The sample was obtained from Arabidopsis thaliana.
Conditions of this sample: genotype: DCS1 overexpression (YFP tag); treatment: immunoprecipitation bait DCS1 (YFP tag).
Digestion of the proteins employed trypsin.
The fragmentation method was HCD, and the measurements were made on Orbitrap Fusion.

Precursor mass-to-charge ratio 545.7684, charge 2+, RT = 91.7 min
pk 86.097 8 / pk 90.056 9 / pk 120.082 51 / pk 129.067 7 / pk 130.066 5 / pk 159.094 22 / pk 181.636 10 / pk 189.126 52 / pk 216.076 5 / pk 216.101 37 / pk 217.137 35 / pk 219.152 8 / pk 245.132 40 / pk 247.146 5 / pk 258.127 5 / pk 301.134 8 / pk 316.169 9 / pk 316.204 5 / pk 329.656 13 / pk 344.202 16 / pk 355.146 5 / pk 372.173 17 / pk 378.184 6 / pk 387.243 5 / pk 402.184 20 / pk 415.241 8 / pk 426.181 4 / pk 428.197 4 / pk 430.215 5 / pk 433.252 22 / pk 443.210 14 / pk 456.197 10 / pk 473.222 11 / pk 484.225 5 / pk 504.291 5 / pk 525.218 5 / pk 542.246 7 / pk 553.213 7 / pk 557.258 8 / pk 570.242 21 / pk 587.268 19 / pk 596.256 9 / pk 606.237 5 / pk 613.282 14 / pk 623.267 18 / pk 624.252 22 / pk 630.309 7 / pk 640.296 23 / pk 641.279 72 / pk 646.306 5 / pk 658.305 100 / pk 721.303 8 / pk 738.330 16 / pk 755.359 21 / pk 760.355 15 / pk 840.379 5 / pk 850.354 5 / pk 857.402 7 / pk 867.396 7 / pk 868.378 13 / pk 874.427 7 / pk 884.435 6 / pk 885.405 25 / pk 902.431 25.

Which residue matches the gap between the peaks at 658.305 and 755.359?
They sit 97.054 apart, and that matches proline (P) (residue mass 97.053).

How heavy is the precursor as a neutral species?
Evaluating 2 × (m/z − 1.00728) gives 1089.522 Da.

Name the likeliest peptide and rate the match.
TNWANAPFVA - confident

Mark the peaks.
90.056 y1, 120.082 imm(F), 159.094 imm(W), 189.126 y2, 216.101 b2, 217.137 PF-CO internal, 219.152 FV-CO internal, 245.132 PF internal, 247.146 FV internal, 258.127 WA internal, 301.134 NW internal, 316.169 APF internal, 344.202 PFV internal, 372.173 NWA internal, 402.184 b3, 415.241 y4-H2O, 430.215 NAPF internal, 433.252 y4, 443.210 WANA internal, 456.197 b4-NH3, 473.222 b4, 504.291 y5, 570.242 b5-NH3, 587.268 b5, 630.309 a6, 640.296 b6-H2O, 641.279 b6-NH3, 658.305 b6, 738.330 b7-NH3, 755.359 b7, 885.405 b8-NH3, 902.431 b8